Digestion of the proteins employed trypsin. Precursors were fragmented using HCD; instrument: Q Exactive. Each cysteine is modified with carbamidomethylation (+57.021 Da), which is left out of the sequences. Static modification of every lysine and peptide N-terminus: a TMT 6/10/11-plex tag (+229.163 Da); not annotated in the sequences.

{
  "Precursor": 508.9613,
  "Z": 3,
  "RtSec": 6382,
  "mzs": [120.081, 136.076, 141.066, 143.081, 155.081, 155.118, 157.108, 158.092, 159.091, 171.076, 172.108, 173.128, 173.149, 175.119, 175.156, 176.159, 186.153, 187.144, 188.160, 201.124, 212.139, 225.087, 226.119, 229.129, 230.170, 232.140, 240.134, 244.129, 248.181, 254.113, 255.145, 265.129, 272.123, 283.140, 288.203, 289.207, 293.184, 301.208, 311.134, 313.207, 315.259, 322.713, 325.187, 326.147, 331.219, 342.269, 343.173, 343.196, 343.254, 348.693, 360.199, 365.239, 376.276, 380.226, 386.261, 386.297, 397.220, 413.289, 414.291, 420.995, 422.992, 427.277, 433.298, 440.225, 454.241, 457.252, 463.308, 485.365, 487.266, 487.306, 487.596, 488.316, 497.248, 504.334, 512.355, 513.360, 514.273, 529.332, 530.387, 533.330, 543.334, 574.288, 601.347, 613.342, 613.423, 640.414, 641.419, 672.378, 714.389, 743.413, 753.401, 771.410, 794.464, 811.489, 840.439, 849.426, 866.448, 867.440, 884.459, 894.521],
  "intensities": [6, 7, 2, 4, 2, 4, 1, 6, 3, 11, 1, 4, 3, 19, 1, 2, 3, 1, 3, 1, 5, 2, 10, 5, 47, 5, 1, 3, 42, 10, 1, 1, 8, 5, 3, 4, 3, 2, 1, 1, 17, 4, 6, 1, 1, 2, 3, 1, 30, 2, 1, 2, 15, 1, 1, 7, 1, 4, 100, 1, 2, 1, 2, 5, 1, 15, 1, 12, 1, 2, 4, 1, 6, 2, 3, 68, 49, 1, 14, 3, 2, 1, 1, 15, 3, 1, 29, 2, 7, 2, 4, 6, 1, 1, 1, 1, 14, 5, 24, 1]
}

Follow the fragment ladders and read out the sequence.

The precursor appears at m/z 508.9613 with charge 3+; its neutral mass is 1523.862 Da.

y ions, from the C-terminus, starting at water plus a proton (19.018):
y1 175.119: +156.101 = R
y2 232.140: +57.021 = G
y3 360.199: +128.059 = Q
y4 457.252: +97.053 = P
y5 514.273: +57.021 = G
y6 613.342: +99.069 = V
y7 714.389: +101.047 = T
y8 771.410: +57.021 = G
y9 884.459: +113.049 = P(+15.99)
Gap between the last y ion and the whole peptide (MH+): 640.41 = an unassigned stretch

b ladder from the N-terminus, baseline proton = 1.007:
b1 343.254: +342.247 = L/I with the terminal +229.16
b2 414.291: +71.037 = A
b3 513.360: +99.069 = V
b4 641.419: +128.059 = Q
b(n) 811.489: +170.070 = an unassigned stretch

Peptide matched to the spectrum: IAVQP(ox)GTVGPQGR, computed mass 1523.862 Da. The mass differences alone cannot distinguish L from I.

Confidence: high, 90%
Peak assignments: 175.12 is y1, 232.14 is y2, 360.20 is y3, 457.25 is y4, 229.13 is y4^2, 514.27 is y5, 613.34 is y6, 714.39 is y7, 771.41 is y8, 884.46 is y9, 343.25 is b1, 414.29 is b2, 513.36 is b3, 641.42 is b4, 811.49 is b6, 157.11 is y1-H2O, 158.09 is y1-NH3, 343.17 is y3-NH3, 440.23 is y4-NH3, 497.25 is y5-NH3, 348.69 is y7-H2O^2, 753.40 is y8-H2O, 866.45 is y9-H2O, 867.44 is y9-NH3, 794.46 is b6-NH3, 894.52 is b7-H2O, 315.26 is a1, 386.30 is a2, 485.37 is a3, 613.42 is a4, 143.08 is internal P(ox)G-CO, 155.08 is internal GP, 171.08 is internal P(ox)G, 173.13 is internal TV-CO, 201.12 is internal TV, 226.12 is internal PQ, 254.11 is internal P(ox)GT-H2O, 272.12 is internal P(ox)GT, 283.14 is internal GPQ, 230.17 is tag ion